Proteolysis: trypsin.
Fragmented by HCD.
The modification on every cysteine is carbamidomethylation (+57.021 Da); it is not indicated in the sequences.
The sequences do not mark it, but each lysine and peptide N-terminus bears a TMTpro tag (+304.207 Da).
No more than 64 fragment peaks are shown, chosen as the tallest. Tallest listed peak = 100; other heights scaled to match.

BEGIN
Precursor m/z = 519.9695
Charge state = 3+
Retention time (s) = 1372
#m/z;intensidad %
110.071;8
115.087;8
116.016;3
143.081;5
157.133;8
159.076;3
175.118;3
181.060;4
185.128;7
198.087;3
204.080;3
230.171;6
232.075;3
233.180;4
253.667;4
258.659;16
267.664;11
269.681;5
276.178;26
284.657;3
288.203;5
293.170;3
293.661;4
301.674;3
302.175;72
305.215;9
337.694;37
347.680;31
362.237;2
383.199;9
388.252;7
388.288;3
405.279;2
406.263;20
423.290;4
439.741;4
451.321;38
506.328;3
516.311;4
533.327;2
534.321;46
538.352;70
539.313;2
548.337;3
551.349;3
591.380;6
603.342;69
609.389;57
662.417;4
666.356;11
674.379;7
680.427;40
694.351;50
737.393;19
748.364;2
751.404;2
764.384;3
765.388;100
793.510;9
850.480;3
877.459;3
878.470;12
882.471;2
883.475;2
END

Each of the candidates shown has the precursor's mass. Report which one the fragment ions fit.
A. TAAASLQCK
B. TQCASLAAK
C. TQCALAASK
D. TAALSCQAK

The answer is TQCALAASK, option C. Counting the matched b and y ions gives 3 for A, 6 for B, 11 for C and 3 for D.

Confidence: almost certain, 99%
Matched peaks:
| m/z | ion |
|---|---|
| 115.087 | AA-CO internal |
| 143.081 | AA internal |
| 157.133 | AL-CO internal |
| 159.076 | AS internal |
| 185.128 | AL internal |
| 204.080 | CA-CO internal |
| 232.075 | CA internal |
| 269.681 | y(2)²⁺ |
| 305.215 | intact tag |
| 388.252 | y(5)-H2O²⁺ |
| 406.263 | b(1) |
| 451.321 | y(1) |
| 506.328 | a(2) |
| 516.311 | b(2)-H2O |
| 534.321 | b(2) |
| 538.352 | y(2) |
| 591.380 | y(3)-H2O |
| 609.389 | y(3) |
| 662.417 | y(4)-H2O |
| 666.356 | a(3) |
| 680.427 | y(4) |
| 694.351 | b(3) |
| 737.393 | a(4) |
| 748.364 | b(4)-NH3 |
| 765.388 | b(4) |
| 793.510 | y(5) |
| 850.480 | a(5) |
| 878.470 | b(5) |